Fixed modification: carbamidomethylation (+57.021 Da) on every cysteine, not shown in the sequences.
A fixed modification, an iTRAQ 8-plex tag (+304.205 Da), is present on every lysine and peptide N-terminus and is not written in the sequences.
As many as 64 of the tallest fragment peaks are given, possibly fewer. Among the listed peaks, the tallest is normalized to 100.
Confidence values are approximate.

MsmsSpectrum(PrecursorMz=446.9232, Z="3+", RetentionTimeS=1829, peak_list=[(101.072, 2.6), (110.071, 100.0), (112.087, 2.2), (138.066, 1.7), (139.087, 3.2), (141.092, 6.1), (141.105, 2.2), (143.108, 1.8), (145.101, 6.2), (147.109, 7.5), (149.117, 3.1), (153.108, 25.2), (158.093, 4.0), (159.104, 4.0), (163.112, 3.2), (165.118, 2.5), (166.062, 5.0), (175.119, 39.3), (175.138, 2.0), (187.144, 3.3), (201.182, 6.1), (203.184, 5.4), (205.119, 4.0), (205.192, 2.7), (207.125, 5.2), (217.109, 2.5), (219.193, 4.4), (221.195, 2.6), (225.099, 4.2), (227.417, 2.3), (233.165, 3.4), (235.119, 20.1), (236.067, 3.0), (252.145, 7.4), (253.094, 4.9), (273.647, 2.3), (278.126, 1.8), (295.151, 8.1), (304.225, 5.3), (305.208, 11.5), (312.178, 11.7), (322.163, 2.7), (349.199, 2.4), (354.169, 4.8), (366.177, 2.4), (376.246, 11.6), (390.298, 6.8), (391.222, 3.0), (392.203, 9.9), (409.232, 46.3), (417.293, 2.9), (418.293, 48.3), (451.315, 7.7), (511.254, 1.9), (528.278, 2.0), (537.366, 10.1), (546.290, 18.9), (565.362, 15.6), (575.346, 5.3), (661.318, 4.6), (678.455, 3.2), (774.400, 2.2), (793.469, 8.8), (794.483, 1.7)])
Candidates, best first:
* LFLDHPHR, confident, 99%
Formula: C55[13C]7H95N18[15N]O14
Calculated mass: 1337.7511 Da
Error: -2.5 ppm
Explained intensity: 68%
Bonds covered: 7 of 7
Neutral mass: 1337.748 Da
Residues the ladder does not order: none
Assigned peaks: 110.071 (immonium H), 418.293 (b1), 409.232 (y3), 175.119 (y1), 235.119 (HP internal), 546.290 (y4), 565.362 (b2), 312.178 (y2), 537.366 (a2), 392.203 (y3-NH3), 793.469 (b4), 295.151 (y2-NH3), 390.298 (a1), 207.125 (HP-CO internal), 253.094 (DH internal), 661.318 (y5), 225.099 (DH-CO internal), 158.093 (y1-NH3), 205.119 (y3 2+), 678.455 (b3), 391.222 (y3-H2O), 366.177 (LDH internal), 273.647 (y4 2+), 112.087 (immonium R-NH3), 774.400 (y6), 528.278 (y4-H2O)

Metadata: Biological source: Capra hircus. Sample conditions: strain: Anhui white goat; material: ovary; itraq mix: prepubertal and pubertal ovaries. The enzyme used for digestion was trypsin. MS/MS acquired on Q Exactive HF.